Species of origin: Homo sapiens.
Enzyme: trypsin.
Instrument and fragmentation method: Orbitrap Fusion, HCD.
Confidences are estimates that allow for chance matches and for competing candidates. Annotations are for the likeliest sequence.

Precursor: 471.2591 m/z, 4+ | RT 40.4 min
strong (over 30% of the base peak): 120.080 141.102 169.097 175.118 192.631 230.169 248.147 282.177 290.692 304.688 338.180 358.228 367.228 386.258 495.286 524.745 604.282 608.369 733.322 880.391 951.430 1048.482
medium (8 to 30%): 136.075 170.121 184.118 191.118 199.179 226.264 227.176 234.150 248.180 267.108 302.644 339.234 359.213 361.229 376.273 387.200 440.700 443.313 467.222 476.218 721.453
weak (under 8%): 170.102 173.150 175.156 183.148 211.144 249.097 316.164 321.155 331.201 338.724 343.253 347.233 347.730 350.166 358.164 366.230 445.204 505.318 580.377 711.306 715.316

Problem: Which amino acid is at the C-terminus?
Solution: It is arginine (R).

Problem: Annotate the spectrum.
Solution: 120.08 = imm. F, 136.08 = imm. Y, 141.10 = internal PA-CO, 169.10 = internal PA, 170.10 = internal PA isotope, 175.12 = y1, 183.15 = internal LP-CO, 184.12 = b1++, 199.18 = internal LI-CO, 211.14 = internal LP, 227.18 = internal LI, 230.17 = intact tag, 248.15 = b2++, 249.10 = internal EH-H2O, 267.11 = internal EH, 282.18 = internal LPA, 302.64 = y4++, 304.69 = b3++, 316.16 = internal PAF, 321.16 = y2-NH3, 338.18 = y2, 339.23 = a1, 350.17 = y8+++, 358.16 = y5-H2O++, 361.23 = b4++, 367.23 = b1, 440.70 = y6++, 445.20 = internal PAFE, 467.22 = y3, 476.22 = y7++, 495.29 = b2, 524.75 = y8++, 580.38 = a3, 604.28 = y4, 608.37 = b3, 711.31 = internal PAFEHE, 715.32 = y5-H2O, 721.45 = b4, 733.32 = y5, 880.39 = y6, 951.43 = y7, 1048.48 = y8

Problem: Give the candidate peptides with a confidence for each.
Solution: [TMT6plex]-HQLILPAFEHEYR 99%

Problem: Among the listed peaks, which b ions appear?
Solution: b1, b2, b3 and b4.

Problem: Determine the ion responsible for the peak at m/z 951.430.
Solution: What appears at m/z 951.430 is y7, namely the last 7 residues (AFEHEYR), charge 1+.

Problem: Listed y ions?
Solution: y1, y2, y3, y4, y5, y6, y7 and y8.

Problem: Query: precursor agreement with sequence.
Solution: Computed m/z 471.2598, giving -1.4 ppm error.